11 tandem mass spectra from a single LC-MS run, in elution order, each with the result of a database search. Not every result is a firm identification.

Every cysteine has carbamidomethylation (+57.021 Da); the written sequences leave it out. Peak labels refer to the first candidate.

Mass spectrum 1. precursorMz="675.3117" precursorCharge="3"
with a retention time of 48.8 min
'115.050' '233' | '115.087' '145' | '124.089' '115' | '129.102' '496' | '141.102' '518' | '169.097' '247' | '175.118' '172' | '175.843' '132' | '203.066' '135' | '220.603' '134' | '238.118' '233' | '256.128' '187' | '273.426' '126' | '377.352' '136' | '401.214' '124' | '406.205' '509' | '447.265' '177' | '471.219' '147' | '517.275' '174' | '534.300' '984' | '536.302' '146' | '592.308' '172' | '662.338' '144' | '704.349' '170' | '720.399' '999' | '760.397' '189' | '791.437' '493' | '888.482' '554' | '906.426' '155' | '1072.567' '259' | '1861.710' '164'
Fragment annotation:
115.050,b2
129.102,y1-H2O
141.102,internal-PA-CO
169.097,internal-PA
203.066,internal-SD
238.118,internal-GTP-H2O
256.128,internal-GTP
447.265,y4
517.275,y5-NH3
534.300,y5
720.399,y7
791.437,y8
888.482,y9
1072.567,y11
ID: GGSDGTPRGS[Phospho]PSPASVSSGRK (confidence 45%); GGS[Phospho]DGTPRGSPSPASVSSGRK (confidence 25%); GGSDGT[Phospho]PRGSPSPASVSSGRK (confidence 15%)
The site of the modification is ambiguous.

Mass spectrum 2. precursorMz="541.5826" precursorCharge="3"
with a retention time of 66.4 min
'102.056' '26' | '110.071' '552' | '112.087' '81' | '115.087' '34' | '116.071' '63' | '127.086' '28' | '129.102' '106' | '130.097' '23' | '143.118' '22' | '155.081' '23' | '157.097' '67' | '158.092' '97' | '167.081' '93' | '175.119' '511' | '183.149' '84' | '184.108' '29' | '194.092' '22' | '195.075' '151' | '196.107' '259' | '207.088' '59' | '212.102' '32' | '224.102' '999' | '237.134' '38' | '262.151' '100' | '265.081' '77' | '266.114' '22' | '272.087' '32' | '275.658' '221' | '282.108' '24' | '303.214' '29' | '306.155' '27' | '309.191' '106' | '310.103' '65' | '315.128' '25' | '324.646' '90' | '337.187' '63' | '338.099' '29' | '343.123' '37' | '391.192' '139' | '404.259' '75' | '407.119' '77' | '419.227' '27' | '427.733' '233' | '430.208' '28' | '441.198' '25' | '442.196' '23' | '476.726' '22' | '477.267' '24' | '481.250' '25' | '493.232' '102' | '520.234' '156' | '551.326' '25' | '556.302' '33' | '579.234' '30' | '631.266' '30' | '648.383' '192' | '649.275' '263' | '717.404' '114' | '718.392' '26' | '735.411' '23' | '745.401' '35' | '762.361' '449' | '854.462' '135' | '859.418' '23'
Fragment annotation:
110.071,imm H
112.087,imm R-NH3
158.092,y1-NH3
175.119,y1
184.108,a2
194.092,b2-H2O
195.075,b2-NH3
212.102,b2
282.108,b3-NH3
303.214,y2
404.259,y3
427.733,y7-H3PO4 2+
476.726,y7 2+
477.267,y8-H3PO4 2+
551.326,y4
556.302,y10-H3PO4 2+
648.383,y5
717.404,y6-H3PO4
854.462,y7-H3PO4
ID: NPSDSAVHS[Phospho]PFTKR (confidence 99%)

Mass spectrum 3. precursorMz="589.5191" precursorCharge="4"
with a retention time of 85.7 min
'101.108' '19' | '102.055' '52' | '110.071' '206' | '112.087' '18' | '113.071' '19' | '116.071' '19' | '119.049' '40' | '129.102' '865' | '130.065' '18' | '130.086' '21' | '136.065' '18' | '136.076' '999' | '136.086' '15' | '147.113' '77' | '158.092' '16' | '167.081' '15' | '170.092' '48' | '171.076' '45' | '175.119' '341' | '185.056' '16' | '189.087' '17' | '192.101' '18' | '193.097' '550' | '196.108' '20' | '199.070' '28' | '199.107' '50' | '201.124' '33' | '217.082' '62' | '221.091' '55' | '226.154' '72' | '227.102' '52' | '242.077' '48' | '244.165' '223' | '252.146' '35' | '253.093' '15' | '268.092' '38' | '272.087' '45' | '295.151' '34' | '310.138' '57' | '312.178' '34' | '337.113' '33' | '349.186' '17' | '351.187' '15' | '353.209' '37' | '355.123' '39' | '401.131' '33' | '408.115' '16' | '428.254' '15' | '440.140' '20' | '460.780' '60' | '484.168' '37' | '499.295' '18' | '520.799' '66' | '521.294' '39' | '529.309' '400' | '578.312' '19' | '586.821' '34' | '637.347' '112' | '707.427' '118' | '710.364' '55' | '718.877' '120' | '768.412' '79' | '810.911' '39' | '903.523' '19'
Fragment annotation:
101.108,imm K
102.055,imm E
110.071,imm H
112.087,imm R-NH3
136.076,imm Y
158.092,y1-NH3
175.119,y1
189.087,internal-SE-CO
193.097,a2
199.070,internal-SE-H2O
217.082,internal-SE
221.091,b2
253.093,internal-DH
295.151,y2-NH3
312.178,y2
351.187,internal-HGR
353.209,y9 3+
460.780,y8 2+
520.799,y9-NH3 2+
529.309,y9 2+
578.312,y10-NH3 2+
586.821,y10 2+
637.347,y11 2+
707.427,y6
710.364,y12-NH3 2+
718.877,y12 2+
768.412,y13 2+
903.523,y8-NH3
ID: GYTS[Phospho]DSEVYTDHGRPGKIHR (confidence 50%); GYTSDS[Phospho]EVYTDHGRPGKIHR (confidence 25%); GYT[Phospho]SDSEVYTDHGRPGKIHR (confidence 25%)
The site of the modification is ambiguous.

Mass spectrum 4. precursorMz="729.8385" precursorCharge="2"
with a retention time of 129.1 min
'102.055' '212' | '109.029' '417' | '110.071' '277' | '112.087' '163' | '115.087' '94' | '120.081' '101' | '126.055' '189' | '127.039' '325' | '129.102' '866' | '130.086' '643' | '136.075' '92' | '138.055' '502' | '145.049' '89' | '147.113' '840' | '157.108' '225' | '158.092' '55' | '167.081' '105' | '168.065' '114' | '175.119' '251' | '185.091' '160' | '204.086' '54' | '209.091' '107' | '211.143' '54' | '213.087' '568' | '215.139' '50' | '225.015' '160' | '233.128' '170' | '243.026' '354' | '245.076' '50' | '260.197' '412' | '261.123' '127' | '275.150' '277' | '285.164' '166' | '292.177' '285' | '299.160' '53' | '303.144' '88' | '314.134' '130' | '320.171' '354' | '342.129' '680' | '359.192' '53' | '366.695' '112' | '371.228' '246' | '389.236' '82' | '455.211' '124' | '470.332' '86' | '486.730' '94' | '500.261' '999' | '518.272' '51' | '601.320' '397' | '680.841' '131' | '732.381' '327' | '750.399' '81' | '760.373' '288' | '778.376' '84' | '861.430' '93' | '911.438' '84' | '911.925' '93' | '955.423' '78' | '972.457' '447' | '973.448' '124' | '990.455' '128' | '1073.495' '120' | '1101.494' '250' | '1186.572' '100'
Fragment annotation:
102.055,imm E
112.087,imm R-NH3
129.102,y1-H2O
130.086,y1-NH3
136.075,imm Y
147.113,y1
185.091,internal-PD-CO
213.087,internal-PD
233.128,internal-YP-CO
245.076,internal-DE
260.197,y2
261.123,internal-YP
292.177,a2
299.160,b5-H3PO4 2+
303.144,b2-NH3
320.171,b2
342.129,internal-PDE
371.228,y3-H2O
389.236,y3
455.211,internal-PDEL
486.730,b8-H3PO4 2+
500.261,b4-H3PO4
601.320,y5
680.841,parent-H3PO4 2+
760.373,b6-H3PO4
861.430,y7
955.423,b7
972.457,b8-H3PO4
1101.494,b9-H3PO4
ID: RYPT[Phospho]PYPDELK (confidence 99%)

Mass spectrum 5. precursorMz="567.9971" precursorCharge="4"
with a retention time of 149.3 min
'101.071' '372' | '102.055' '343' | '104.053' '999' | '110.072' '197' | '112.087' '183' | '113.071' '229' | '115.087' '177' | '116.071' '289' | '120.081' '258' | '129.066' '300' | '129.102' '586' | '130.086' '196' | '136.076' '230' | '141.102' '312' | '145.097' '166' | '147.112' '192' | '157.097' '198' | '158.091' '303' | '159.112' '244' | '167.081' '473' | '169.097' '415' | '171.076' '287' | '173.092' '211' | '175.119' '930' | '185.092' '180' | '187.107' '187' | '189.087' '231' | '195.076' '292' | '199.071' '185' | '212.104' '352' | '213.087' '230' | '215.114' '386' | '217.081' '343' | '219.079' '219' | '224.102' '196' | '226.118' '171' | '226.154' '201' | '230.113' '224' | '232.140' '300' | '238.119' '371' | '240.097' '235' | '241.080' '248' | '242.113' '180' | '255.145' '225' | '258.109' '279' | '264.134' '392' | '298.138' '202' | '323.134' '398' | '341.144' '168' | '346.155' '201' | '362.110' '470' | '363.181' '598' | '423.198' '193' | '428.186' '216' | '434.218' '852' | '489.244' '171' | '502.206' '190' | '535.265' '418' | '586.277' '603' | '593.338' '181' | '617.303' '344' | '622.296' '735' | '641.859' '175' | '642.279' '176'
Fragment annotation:
101.071,imm Q
102.055,imm E
104.053,imm M
112.087,imm R-NH3
158.091,y1-NH3
159.112,a2
169.097,b2-H2O
175.119,y1
187.107,b2
215.114,y2-NH3
226.118,internal-PAG
232.140,y2
298.138,b3-H2O
346.155,y3-NH3
362.110,internal-PPS[Phospho]
363.181,y3
434.218,y4
535.265,y5
622.296,y6
ID: VSEEQTQPPS[Phospho]PAGAGMSTAMGR (confidence 65%); VSEEQT[Phospho]QPPSPAGAGMSTAMGR (confidence 15%); VS[Phospho]EEQTQPPSPAGAGMSTAMGR (confidence 5%)
The site of the modification is ambiguous.

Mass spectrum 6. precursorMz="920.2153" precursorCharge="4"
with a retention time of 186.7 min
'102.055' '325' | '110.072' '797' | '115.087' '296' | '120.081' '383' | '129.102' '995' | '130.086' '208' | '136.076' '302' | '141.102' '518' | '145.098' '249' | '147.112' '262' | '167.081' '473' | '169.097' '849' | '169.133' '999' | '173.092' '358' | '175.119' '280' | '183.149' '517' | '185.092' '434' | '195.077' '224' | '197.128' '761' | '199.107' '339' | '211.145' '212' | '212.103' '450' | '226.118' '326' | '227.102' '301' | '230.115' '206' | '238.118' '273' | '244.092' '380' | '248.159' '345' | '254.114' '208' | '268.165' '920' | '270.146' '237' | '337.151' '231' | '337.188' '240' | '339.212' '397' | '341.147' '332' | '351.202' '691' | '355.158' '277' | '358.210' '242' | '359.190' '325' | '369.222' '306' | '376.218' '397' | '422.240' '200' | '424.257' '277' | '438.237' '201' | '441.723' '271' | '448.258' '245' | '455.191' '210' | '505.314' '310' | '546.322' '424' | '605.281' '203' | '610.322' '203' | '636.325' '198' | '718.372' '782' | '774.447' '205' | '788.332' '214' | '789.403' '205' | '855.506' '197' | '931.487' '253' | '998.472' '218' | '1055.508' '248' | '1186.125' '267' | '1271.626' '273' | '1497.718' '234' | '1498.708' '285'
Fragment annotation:
102.055,imm E
129.102,y1-H2O
130.086,y1-NH3
145.098,a2
147.112,y1
173.092,b2
244.092,internal-GDA
248.159,y2
268.165,internal-APV
270.146,b3
341.147,internal-EPN
351.202,b4-H2O
358.210,y3-H2O
359.190,y3-NH3
376.218,y3
422.240,b5-H2O
424.257,internal-PPTK
455.191,internal-PNEN
546.322,y5
610.322,b7-H2O
636.325,y12 2+
718.372,y7
931.487,y9
1271.626,y12
1497.718,y14
ID: TAPVASTPSSTPIPALS[Phospho]PPTKVPEPNENVGDAVQTK (confidence 30%); TAPVAST[Phospho]PSSTPIPALSPPTKVPEPNENVGDAVQTK (confidence 20%); TAPVASTPSST[Phospho]PIPALSPPTKVPEPNENVGDAVQTK (confidence 20%); TAPVASTPSS[Phospho]TPIPALSPPTKVPEPNENVGDAVQTK (confidence 10%)
The site of the modification is ambiguous.

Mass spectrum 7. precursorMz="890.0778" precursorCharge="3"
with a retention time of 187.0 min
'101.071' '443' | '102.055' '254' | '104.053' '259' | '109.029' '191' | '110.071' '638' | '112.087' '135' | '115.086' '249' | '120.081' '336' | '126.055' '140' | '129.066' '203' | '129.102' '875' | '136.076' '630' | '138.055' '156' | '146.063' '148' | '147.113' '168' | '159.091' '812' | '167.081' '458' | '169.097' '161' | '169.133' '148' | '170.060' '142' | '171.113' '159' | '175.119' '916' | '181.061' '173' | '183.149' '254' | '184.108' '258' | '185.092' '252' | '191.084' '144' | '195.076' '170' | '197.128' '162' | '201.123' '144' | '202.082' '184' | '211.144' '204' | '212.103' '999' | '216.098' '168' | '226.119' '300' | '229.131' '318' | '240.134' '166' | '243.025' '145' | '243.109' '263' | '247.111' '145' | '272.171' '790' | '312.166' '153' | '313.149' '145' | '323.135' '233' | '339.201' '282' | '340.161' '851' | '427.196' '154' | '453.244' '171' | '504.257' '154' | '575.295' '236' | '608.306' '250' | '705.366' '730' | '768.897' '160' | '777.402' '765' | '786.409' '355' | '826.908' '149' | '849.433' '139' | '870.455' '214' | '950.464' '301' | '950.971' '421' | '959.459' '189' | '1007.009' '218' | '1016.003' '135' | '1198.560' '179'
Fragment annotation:
101.071,imm Q
104.053,imm M
112.087,imm R-NH3
120.081,imm F
175.119,y1
191.084,a2
229.131,y2-NH3
313.149,internal-PSQ
339.201,internal-PLQ
340.161,internal-PNQ
427.196,internal-SPNQ
453.244,internal-PNQL
504.257,y4-NH3
608.306,y5
705.366,y6
777.402,y14-H3PO4 2+
870.455,y16-H3PO4 2+
950.464,y17-H3PO4 2+
950.971,y17-H3PO4 2+ isotope
1007.009,y18-H3PO4 2+
1198.560,b22-H3PO4 2+
ID: MSPNQLCSVPLQPGRMS[Phospho]PSQFAR (confidence 70%); MSPNQLCS[Phospho]VPLQPGRMSPSQFAR (confidence 15%); MS[Phospho]PNQLCSVPLQPGRMSPSQFAR (confidence 5%)
The site of the modification is ambiguous.

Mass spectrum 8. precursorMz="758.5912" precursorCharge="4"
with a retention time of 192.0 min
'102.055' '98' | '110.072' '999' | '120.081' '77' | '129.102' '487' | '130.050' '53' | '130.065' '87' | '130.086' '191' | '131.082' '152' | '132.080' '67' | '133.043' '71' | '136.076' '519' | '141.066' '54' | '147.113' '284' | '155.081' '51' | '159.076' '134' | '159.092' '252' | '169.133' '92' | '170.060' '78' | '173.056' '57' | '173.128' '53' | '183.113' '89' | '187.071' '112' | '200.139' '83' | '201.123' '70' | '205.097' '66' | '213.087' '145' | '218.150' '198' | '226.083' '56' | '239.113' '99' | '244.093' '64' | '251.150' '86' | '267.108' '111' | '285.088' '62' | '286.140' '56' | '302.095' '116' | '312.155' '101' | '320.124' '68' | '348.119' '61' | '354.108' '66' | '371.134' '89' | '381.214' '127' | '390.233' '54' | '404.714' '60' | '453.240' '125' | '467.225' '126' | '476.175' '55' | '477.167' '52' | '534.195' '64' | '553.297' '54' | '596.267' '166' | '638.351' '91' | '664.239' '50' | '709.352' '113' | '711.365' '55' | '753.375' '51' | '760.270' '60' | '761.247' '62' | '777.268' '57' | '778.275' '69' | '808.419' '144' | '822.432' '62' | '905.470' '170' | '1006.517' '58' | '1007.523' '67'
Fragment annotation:
102.055,imm E
110.072,imm H
129.102,y1-H2O
130.086,y1-NH3
136.076,imm Y
147.113,y1
155.081,internal-GP
159.076,internal-AD-CO
159.092,imm W
173.056,internal-DG
187.071,internal-AD
200.139,y2-H2O
201.123,y2-NH3
218.150,y2
226.083,internal-EN-H2O
239.113,internal-HT
244.093,internal-EN
251.150,internal-LH
286.140,internal-GEV
312.155,internal-PVD
371.134,b3-H2O
381.214,y3
534.195,b4-H2O
638.351,y6
753.375,y7
1006.517,y10
1007.523,y10 isotope
ID: WDSYENLS[Phospho]ADGEVLHTQGPVDGSLYAK (confidence 30%); WDS[Phospho]YENLSADGEVLHTQGPVDGSLYAK (confidence 15%); WDSYENLSADGEVLHT[Phospho]QGPVDGSLYAK (confidence 10%)
The site of the modification is ambiguous.

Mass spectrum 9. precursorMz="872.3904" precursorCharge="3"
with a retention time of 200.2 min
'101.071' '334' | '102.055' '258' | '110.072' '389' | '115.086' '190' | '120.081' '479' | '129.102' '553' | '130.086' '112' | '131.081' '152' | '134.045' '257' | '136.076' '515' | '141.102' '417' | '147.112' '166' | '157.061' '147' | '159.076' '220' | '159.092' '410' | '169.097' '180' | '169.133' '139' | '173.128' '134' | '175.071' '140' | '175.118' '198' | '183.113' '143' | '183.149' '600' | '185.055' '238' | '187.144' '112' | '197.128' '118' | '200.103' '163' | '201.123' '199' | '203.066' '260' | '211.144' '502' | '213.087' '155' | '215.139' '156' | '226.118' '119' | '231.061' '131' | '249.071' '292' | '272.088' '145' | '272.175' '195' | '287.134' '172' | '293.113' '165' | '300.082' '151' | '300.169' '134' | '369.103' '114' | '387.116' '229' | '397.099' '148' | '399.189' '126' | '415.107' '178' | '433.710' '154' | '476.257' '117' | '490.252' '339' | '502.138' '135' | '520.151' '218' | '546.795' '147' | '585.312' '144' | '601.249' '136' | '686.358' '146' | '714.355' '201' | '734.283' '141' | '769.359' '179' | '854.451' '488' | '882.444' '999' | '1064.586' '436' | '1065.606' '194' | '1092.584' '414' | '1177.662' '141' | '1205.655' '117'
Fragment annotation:
101.071,imm Q
102.055,imm E
134.045,y1
136.076,imm Y
159.092,imm W
231.061,y2-H2O
249.071,y2
272.175,a2
287.134,internal-SAQ
300.169,b2
490.252,b8 2+
520.151,y5-H3PO4
546.795,b9 2+
585.312,b4
686.358,a5
714.355,b5
734.283,y7-H3PO4
854.451,a7
882.444,b7
1064.586,a9
1092.584,b9
1177.662,a10
1205.655,b10
ID: IWEREPAPLLSAQYETLS[Phospho]DSDD (confidence 60%); IWEREPAPLLSAQYETLSDS[Phospho]DD (confidence 15%); IWEREPAPLLS[Phospho]AQYETLSDSDD (confidence 10%); IWEREPAPLLSAQYET[Phospho]LSDSDD (confidence 10%)
The site of the modification is ambiguous.

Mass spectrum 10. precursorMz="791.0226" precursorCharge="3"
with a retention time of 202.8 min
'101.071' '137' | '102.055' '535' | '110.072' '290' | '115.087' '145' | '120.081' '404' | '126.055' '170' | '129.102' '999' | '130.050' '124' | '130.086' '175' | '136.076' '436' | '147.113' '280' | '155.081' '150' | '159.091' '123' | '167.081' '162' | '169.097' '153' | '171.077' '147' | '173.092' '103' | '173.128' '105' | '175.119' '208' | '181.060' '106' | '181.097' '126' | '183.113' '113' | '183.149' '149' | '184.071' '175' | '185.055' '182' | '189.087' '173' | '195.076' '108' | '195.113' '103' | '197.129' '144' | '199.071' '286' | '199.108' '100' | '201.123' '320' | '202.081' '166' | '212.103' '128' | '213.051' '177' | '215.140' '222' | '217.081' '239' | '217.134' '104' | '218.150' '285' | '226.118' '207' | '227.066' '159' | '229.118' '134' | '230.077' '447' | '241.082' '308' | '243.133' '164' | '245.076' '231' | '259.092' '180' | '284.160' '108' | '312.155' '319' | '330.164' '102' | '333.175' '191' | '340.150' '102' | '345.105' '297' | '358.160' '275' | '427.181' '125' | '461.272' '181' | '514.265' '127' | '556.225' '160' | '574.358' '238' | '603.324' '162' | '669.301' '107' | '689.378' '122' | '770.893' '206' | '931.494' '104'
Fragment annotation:
102.055,imm E
129.102,y1-H2O
130.086,y1-NH3
147.113,y1
201.123,y2-NH3
202.081,a2
213.051,b2-NH3
218.150,y2
230.077,b2
312.155,internal-ISE-H2O
330.164,internal-ISE
333.175,y3
340.150,internal-LED-H2O
345.105,b3
358.160,internal-LED
461.272,y4
574.358,y5
689.378,y6
ID: NDDISELEDLS[Phospho]ELEDLKDAK (confidence 60%); NDDIS[Phospho]ELEDLSELEDLKDAK (confidence 30%)
The site of the modification is ambiguous.

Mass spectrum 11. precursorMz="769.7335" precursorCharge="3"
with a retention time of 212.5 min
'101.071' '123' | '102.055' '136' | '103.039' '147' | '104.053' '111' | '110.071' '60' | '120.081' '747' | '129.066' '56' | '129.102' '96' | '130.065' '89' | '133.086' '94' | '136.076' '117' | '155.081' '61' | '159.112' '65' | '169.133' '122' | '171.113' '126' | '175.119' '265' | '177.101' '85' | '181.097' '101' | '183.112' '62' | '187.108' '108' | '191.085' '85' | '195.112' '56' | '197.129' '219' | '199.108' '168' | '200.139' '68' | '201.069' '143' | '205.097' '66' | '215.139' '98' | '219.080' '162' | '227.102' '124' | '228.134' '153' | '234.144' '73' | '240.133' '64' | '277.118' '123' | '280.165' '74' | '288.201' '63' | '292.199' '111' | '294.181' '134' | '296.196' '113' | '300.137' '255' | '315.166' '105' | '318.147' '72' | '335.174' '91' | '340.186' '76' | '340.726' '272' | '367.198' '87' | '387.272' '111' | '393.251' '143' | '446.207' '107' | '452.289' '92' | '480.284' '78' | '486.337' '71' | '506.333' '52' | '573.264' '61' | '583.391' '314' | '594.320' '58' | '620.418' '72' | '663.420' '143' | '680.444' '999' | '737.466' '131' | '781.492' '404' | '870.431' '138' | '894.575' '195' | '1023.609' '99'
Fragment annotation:
101.071,imm Q
102.055,imm E
104.053,imm M
120.081,imm F
159.112,internal-SV-CO
169.133,internal-PV-CO
171.113,internal-LG
175.119,y1
177.101,internal-GF-CO
181.097,internal-PT-H2O
187.108,internal-SV
191.085,a2
195.112,internal-PP
197.129,internal-PV
199.108,internal-PT
200.139,internal-VQ-CO
201.069,b2-H2O
205.097,internal-GF
215.139,internal-IT
219.080,b2
228.134,internal-VQ
277.118,internal-FE
288.201,y2
292.199,y5 2+
294.181,internal-PPV
296.196,internal-PVV
300.137,b3-H2O
315.166,internal-SVQ
318.147,b3
340.726,y6 2+
387.272,y3
393.251,internal-PPVV
446.207,b4
486.337,y4
506.333,internal-PPVVL
583.391,y5
663.420,y6-NH3
680.444,y6
781.492,y7
894.575,y8
1023.609,y9
ID: MSVQPTVS[Phospho]LGGFEITPPVVLR (confidence 70%); MSVQPT[Phospho]VSLGGFEITPPVVLR (confidence 25%)
The site of the modification is ambiguous.

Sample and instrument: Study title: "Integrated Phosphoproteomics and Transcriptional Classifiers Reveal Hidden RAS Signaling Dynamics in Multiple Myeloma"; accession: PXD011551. The specimen is from Homo sapiens. Sample details: health: multiple myeloma; strain: MM.1S; extract: phosphopeptide enrichment (Fe3+-IMAC). Proteins were proteolysed with trypsin. The mass spectrometer used was Q Exactive Plus, with HCD as the fragmentation method.